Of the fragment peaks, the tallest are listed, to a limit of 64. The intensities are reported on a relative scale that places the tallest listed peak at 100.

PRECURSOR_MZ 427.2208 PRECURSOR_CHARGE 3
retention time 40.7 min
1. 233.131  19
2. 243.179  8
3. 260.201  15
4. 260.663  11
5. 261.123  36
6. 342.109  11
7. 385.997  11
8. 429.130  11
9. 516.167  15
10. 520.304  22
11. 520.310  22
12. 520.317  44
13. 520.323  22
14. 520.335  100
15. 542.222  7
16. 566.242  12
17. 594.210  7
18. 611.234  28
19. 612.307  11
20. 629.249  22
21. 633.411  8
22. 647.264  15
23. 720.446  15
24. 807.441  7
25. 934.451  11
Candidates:
#1 EDDLSSLPYLK, probability 99%
PTMs: none
Molecular formula: C57H90N12O21
Calculated mass: 1278.6343 Da
Precursor mass error: +4.9 ppm
Explained intensity: 29%
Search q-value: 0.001
Measured neutral mass: 1278.641 Da
Residues the ladder does not order: E1-L4, P8-Y9, L10-K11
Labelled peaks:
243.179 y2-NH3
260.201 y2
260.663 y4(2+)
342.109 b3-H2O
520.310 y4
542.222 b5-H2O
629.249 b6-H2O
633.411 y5
647.264 b6
720.446 y6
807.441 y7

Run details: The study's record names Arabidopsis thaliana and Zea mays. The proteins had been digested by trypsin. The instrument in this experiment was TripleTOF 5600.